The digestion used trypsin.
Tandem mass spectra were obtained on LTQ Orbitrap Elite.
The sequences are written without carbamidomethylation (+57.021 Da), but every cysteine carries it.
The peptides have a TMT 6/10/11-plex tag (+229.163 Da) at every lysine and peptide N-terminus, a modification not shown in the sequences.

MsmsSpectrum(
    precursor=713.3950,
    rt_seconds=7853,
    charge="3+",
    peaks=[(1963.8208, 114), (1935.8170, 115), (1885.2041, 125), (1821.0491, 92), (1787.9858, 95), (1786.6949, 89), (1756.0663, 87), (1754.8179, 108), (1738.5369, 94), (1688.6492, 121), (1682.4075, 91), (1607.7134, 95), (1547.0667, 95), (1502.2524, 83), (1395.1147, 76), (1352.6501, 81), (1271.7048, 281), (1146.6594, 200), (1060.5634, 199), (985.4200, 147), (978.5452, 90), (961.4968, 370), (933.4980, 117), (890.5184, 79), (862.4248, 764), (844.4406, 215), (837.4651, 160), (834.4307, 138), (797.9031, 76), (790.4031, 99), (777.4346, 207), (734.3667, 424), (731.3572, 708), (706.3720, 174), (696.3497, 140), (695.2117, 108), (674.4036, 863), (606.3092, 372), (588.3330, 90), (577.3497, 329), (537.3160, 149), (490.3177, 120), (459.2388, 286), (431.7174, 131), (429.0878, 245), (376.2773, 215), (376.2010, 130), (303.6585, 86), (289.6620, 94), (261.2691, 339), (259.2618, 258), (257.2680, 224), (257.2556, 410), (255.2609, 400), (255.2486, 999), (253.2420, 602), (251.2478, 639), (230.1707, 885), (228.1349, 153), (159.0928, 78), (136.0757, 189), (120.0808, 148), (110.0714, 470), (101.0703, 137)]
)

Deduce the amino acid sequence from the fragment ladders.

The precursor has m/z 713.3950 and charge 3+, which gives a neutral mass of 2137.163 Da.

y ions in order from the C-terminus, measured from water plus a proton (19.018):
y1 376.2773: +357.2595 = K(+229.16)
y2 490.3177: +114.0404 = N
y3 577.3497: +87.0320 = S
y4 674.4036: +97.0539 = P
y5 837.4651: +163.0615 = Y
Subtracting the last y ion from MH+: 1300.71 = unidentified residues

b series, read from the N-terminus, beginning at a proton (1.007):
b2 459.2388: +458.2315 = a gap, perhaps D + N, after taking off the terminal +229.16
b3 606.3092: +147.0704 = F
b4 734.3667: +128.0575 = Q
b5 862.4248: +128.0581 = Q
b6 961.4968: +99.0720 = V
b7 1060.5634: +99.0666 = V

Across the two ladders, b 1060.5634 to the complement of y 837.4651: 241.15 = a gap, perhaps L/I + Q

Partial sequence: {458.2315}FQQVV{241.15}YPSNK.

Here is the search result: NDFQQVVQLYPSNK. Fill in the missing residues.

(+229.16)-ND weighs 458.233, for the gap of 458.2315.
QL weighs 241.143, for the gap of 241.15.
Its calculated mass is 2137.157 Da, and the precursor gives 2137.163.

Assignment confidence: high
Peaks accounted for:
  230.1707 whole tag
  674.4036 y4
  862.4248 b5
  734.3667 b4
  606.3092 b3
  961.4968 b6
  577.3497 y3
  459.2388 b2
  376.2773 y1
  1060.5634 b7
  136.0757 immonium Y
  706.3720 a4
  837.4651 y5
  120.0808 immonium F
  834.4307 a5
  101.0703 immonium Q
  490.3177 y2
  933.4980 a6